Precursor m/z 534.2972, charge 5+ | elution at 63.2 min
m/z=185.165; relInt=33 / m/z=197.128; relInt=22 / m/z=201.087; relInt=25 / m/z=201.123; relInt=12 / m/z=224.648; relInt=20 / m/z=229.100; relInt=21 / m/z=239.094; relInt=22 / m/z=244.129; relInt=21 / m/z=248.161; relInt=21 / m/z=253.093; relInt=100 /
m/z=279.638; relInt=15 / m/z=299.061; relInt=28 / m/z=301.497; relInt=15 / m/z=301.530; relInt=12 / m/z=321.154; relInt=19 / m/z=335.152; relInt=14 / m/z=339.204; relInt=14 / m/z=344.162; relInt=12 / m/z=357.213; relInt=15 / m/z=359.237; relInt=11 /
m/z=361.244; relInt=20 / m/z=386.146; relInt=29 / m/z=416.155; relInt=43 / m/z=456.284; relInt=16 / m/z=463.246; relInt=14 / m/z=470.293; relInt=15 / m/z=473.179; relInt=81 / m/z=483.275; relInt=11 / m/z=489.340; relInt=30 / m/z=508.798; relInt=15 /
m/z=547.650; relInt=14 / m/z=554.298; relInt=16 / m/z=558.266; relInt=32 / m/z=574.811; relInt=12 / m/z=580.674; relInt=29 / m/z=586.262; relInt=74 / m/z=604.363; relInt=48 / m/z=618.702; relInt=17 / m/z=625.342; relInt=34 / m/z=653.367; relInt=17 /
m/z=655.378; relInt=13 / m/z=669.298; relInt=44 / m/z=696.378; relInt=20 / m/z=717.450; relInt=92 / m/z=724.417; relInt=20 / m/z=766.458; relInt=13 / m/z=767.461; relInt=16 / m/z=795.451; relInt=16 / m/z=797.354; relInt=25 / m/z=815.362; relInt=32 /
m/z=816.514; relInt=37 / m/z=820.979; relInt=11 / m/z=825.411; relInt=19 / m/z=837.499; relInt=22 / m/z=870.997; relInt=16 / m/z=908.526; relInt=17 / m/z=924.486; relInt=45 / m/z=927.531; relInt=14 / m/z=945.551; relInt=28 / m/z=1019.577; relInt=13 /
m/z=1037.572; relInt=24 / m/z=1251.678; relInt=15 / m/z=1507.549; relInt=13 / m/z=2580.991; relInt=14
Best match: DHYGITQLVARPGTAAAEVLDKLTK (prob. 0.99)
Calculated mass: 2666.4392 Da
Error: +3.9 ppm
Share of listed intensity explained: 56%
Cleavages seen: 16 of 24
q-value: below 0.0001
Precursor neutral mass: 2666.450 Da
Stretches of unproven order: D1-H2, A10-A16, T24-K25
Fragment annotation:
- int AE, 201.087
- int DK, 244.129
- y2, 248.161
- b2, 253.093
- b6-H2O 2+, 335.152
- b6 2+, 344.162
- int LDK, 357.213
- y3, 361.244
- b3, 416.155
- int ITQL, 456.284
- int LDKL, 470.293
- b4, 473.179
- y4, 489.340
- y9 2+, 508.798
- y16 3+, 547.650
- a5, 558.266
- y17 3+, 580.674
- b5, 586.262
- y5, 604.363
- b6-H2O, 669.298
- y6, 717.450
- b7-H2O, 797.354
- b7, 815.362
- y7, 816.514
- y16 2+, 820.979
- y8, 945.551

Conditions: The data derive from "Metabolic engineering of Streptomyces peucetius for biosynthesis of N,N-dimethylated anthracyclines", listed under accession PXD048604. Species of origin: Streptomyces peucetius subsp. caesius. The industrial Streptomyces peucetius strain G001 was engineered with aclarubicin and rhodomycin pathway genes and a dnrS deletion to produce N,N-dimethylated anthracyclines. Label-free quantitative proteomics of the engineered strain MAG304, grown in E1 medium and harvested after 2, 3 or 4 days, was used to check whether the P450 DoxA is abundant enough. Proteins were digested with trypsin. Spectra from Q Exactive HF, fragmentation method HCD.